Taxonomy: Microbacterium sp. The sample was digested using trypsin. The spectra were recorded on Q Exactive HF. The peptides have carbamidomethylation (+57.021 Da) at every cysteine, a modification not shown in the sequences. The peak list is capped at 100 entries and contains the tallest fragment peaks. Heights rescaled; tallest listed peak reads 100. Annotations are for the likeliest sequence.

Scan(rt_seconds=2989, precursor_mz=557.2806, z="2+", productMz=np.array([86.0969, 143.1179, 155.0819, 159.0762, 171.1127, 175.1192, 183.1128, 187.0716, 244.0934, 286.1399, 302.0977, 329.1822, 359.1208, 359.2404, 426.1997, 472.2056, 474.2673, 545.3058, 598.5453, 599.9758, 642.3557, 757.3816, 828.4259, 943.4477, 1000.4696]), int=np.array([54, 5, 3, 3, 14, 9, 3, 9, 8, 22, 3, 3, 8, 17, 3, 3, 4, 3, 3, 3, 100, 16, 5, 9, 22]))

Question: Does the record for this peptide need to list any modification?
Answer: No, none.

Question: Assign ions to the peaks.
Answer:
175.1192 → y1 +R
359.2404 → y3 +LA
474.2673 → y4 +D
545.3058 → y5 +A
642.3557 → y6 +P
757.3816 → y7 +D
828.4259 → y8 +A
943.4477 → y9 +D
1000.4696 → y10 +G
171.1127 → b2 +LG
286.1399 → b3 +D
472.2056 → b5 +AD
143.1179 → a2
159.0762 → internal DA-28
187.0716 → internal DA
244.0934 → internal GDA
302.0977 → internal DAD
359.1208 → internal GDAD
86.0969 → imm. L/I

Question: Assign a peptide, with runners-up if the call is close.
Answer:
1) LGDADPADLAR - 0.99

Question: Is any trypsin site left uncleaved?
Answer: None.

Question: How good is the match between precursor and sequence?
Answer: The calculated m/z equals 557.2804; accordingly, the error equals +0.4 ppm.

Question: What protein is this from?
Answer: HAD-IIB family hydrolase (NMQ05_13930, A0ACD4B4F2, Microbacterium maritypicum), residues 58 to 68; it is shared, with other genes numbering 2.

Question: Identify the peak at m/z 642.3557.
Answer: The peak at m/z 642.3557 is y6: the last 6 residues (PADLAR), charge 1+.